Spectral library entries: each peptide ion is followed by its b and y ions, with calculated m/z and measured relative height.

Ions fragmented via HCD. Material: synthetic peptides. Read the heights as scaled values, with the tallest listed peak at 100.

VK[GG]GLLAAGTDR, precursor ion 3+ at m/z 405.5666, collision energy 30
* 175.119 = 30 "y1"
* 290.146 = 7 "y2"
* 342.214 = 4 "b2"
* 391.194 = 15 "y3"
* 399.235 = 4 "b3"
* 448.215 = 100 "y4"
* 512.319 = 27 "b4"
* 519.252 = 80 "y5"
* 590.289 = 34 "y6"
* 625.403 = 31 "b5"
* 696.440 = 18 "b6"
* 703.373 = 3 "y7"

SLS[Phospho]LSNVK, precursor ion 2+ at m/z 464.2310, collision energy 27
* 147.113 = 19 "y1"
* 201.123 = 54 "b2"
* 246.181 = 5 "y2"
* 360.224 = 7 "y3"
* 368.122 = 7 "b3"
* 420.715 = 10 "y7++"
* 447.256 = 43 "y4"
* 560.340 = 30 "y5"
* 727.339 = 100 "y6"
* 781.349 = 1 "b7"

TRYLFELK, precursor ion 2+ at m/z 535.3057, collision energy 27
* 147.113 = 43 "y1"
* 258.156 = 3 "b2"
* 260.197 = 43 "y2"
* 389.239 = 5 "y3"
* 405.711 = 5 "b6++"
* 421.219 = 1 "b3"
* 462.253 = 2 "b7++"
* 484.782 = 2 "y7++"
* 534.303 = 9 "b4"
* 536.308 = 4 "y4"
* 649.392 = 1 "y5"
* 681.372 = 16 "b5"
* 810.414 = 100 "b6"
* 812.455 = 6 "y6"
* 923.499 = 53 "b7"

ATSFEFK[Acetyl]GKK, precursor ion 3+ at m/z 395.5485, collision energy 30
* 147.113 = 21 "y1"
* 173.092 = 27 "b2"
* 251.671 = 2 "y4++"
* 275.208 = 6 "y2"
* 325.205 = 8 "y5++"
* 332.229 = 33 "y3"
* 389.727 = 7 "y6++"
* 463.261 = 44 "y7++"
* 502.335 = 33 "y4"
* 506.777 = 50 "y8++"
* 557.301 = 14 "y9++"
* 649.403 = 72 "y5"
* 778.446 = 100 "y6"
* 925.514 = 23 "y7"
* 1012.546 = 4 "y8"

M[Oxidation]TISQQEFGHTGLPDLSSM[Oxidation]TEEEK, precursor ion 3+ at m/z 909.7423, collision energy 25
* 249.090 = 39 "b2"
* 276.155 = 1 "y2"
* 318.148 = 5 "y5++"
* 362.174 = 27 "b3"
* 405.198 = 1 "y3"
* 449.206 = 6 "b4"
* 534.241 = 2 "y4"
* 577.265 = 2 "b5"
* 635.288 = 2 "y5"
* 638.785 = 5 "b11++"
* 641.279 = 57 "y11++"
* 667.296 = 12 "b12++"
* 697.821 = 2 "y12++"
* 705.324 = 2 "b6"
* 723.838 = 25 "b13++"
* 782.324 = 3 "y6"
* 829.878 = 6 "b15++"
* 834.366 = 5 "b7"
* 845.385 = 2 "y15++"
* 869.356 = 6 "y7"
* 873.896 = 9 "y16++"
* 886.420 = 5 "b16++"
* 947.430 = 16 "y17++"
* 956.388 = 17 "y8"
* 981.435 = 2 "b8"
* 1011.952 = 13 "y18++"
* 1069.472 = 8 "y9"
* 1075.981 = 16 "y19++"
* 1140.010 = 15 "y20++"
* 1175.515 = 6 "b10"
* 1183.526 = 100 "y21++"
* 1184.499 = 32 "y10"
* 1240.068 = 43 "y22++"
* 1281.552 = 55 "y11"
* 1290.592 = 6 "y23++"
* 1446.668 = 18 "b13"
* 1451.657 = 4 "y13"

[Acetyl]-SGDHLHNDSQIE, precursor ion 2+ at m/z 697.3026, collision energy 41
* 148.060 = 23 "y1"
* 261.145 = 14 "y2"
* 302.098 = 1 "b3"
* 345.154 = 15 "b6++"
* 402.175 = 21 "b7++"
* 439.157 = 100 "b4"
* 459.689 = 62 "b8++"
* 503.205 = 19 "b9++"
* 552.241 = 56 "b5"
* 689.300 = 28 "b6"
* 803.343 = 10 "b7"
* 918.370 = 13 "b8"
* 1005.402 = 7 "b9"
* 1133.461 = 2 "b10"

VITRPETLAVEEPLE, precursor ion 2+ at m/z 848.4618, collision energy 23
* 148.060 = 1 "y1"
* 261.145 = 5 "y2"
* 358.197 = 100 "y3"
* 470.309 = 3 "b4"
* 487.240 = 11 "y4"
* 491.290 = 4 "b9++"
* 540.824 = 6 "b10++"
* 605.346 = 8 "b11++"
* 616.282 = 6 "y5"
* 669.867 = 12 "b12++"
* 696.404 = 1 "b6"
* 715.351 = 4 "y6"
* 718.393 = 8 "b13++"
* 774.935 = 4 "b14++"
* 786.388 = 2 "y7"
* 797.452 = 1 "b7"
* 910.536 = 5 "b8"
* 981.573 = 12 "b9"
* 1080.641 = 21 "b10"
* 1209.684 = 13 "b11"
* 1338.726 = 57 "b12"

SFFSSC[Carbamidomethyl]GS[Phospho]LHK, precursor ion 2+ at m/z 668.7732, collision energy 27
* 147.113 = 18 "y1"
* 235.108 = 100 "b2"
* 284.172 = 13 "y2"
* 382.176 = 34 "b3"
* 391.157 = 3 "y6++"
* 469.208 = 10 "b4"
* 551.723 = 21 "y9++"
* 621.276 = 4 "y5"
* 781.306 = 10 "y6"
* 868.338 = 27 "y7"
* 955.370 = 56 "y8"
* 1102.439 = 37 "y9"

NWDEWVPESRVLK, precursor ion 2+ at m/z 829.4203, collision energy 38
* 147.113 = 5 "y1"
* 260.197 = 3 "y2"
* 301.130 = 30 "b2"
* 414.751 = 3 "y7++"
* 416.156 = 15 "b3"
* 545.199 = 15 "b4"
* 602.398 = 24 "y5"
* 731.278 = 3 "b5"
* 731.441 = 3 "y6"
* 828.494 = 100 "y7"
* 830.347 = 1 "b6"
* 927.562 = 27 "y8"
* 1113.641 = 19 "y9"
* 1242.684 = 9 "y10"
* 1357.711 = 11 "y11"

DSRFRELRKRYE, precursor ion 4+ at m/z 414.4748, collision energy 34
* 148.060 = 18 "y1"
* 331.672 = 18 "b5++"
* 354.193 = 18 "b8+++"
* 396.193 = 45 "b6++"
* 432.756 = 100 "y6++"
* 432.911 = 27 "y9+++"
* 497.277 = 18 "y7++"

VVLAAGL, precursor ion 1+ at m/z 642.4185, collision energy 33
* 132.102 = 15 "y1"
* 189.123 = 34 "y2"
* 199.144 = 87 "b2"
* 260.160 = 29 "y3"
* 312.228 = 100 "b3"
* 331.198 = 22 "y4"
* 383.265 = 49 "b4"
* 444.282 = 16 "y5"

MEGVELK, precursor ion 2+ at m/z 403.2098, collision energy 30
* 147.113 = 40 "y1"
* 260.197 = 58 "y2"
* 261.090 = 23 "b2"
* 318.112 = 6 "b3"
* 389.239 = 16 "y3"
* 417.180 = 2 "b4"
* 488.308 = 6 "y4"
* 545.329 = 100 "y5"
* 674.372 = 73 "y6"

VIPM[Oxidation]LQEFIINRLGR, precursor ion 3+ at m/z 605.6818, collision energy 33
* 175.119 = 7 "y1"
* 213.160 = 22 "b2"
* 232.140 = 2 "y2"
* 345.224 = 2 "y3"
* 364.730 = 2 "y6++"
* 421.272 = 2 "y7++"
* 494.806 = 15 "y8++"
* 559.327 = 16 "y9++"
* 623.357 = 35 "y10++"
* 679.899 = 100 "y11++"
* 735.911 = 4 "b12++"
* 753.417 = 35 "y12++"
* 801.943 = 93 "y13++"
* 988.605 = 2 "y8"